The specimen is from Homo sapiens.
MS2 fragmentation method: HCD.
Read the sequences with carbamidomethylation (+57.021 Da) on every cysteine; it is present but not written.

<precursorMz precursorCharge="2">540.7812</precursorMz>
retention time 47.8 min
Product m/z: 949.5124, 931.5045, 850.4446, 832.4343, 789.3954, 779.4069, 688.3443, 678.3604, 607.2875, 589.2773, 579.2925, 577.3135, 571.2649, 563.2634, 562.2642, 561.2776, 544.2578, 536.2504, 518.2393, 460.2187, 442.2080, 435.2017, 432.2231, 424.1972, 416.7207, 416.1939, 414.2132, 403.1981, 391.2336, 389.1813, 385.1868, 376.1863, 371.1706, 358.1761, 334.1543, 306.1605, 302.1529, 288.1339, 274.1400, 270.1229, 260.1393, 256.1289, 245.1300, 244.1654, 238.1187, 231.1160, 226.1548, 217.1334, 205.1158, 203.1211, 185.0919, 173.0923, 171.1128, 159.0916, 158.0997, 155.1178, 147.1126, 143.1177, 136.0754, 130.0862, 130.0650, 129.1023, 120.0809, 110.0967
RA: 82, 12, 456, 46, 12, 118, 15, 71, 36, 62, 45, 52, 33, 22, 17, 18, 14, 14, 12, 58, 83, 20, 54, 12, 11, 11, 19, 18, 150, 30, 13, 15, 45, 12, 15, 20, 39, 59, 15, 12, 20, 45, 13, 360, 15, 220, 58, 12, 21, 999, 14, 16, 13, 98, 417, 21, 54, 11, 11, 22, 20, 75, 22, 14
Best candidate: MVATTWFPK
Probability correct: 0.99
Modifications: none; Formula: C52H77N11O12S; Backbone bonds with an ion: 8 of 8; Protein match: CMP-N-acetylneuraminate-beta-galactosamide-alpha-2,3-sialyltransferase 1 (ST3GAL1, Q11201); Species: Homo sapiens; Order taken from the database: none
Peaks accounted for: 147.1126 is y1; 244.1654 is y2; 391.2336 is y3; 577.3135 is y4; 678.3604 is y5; 779.4069 is y6; 850.4446 is y7; 949.5124 is y8; 231.1160 is b2; 302.1529 is b3; 403.1981 is b4; 129.1023 is y1-H2O; 130.0862 is y1-NH3; 226.1548 is y2-H2O; 832.4343 is y7-H2O; 416.7207 is y7-H2O²⁺; 931.5045 is y8-H2O; 385.1868 is b4-H2O; 203.1211 is a2; 143.1177 is internal VA-CO; 171.1128 is internal VA; 173.0923 is internal AT; 217.1334 is internal FP-CO; 245.1300 is internal FP; 256.1289 is internal ATT-H2O; 260.1393 is internal TW-CO; 270.1229 is internal TW-H2O; 274.1400 is internal ATT; 288.1339 is internal TW; 306.1605 is internal WF-CO; 334.1543 is internal WF; 371.1706 is internal TTW-H2O; 389.1813 is internal TTW; 435.2017 is internal TWF; 460.2187 is internal ATTW; 536.2504 is internal TTWF; 120.0809 is F immonium; 159.0916 is W immonium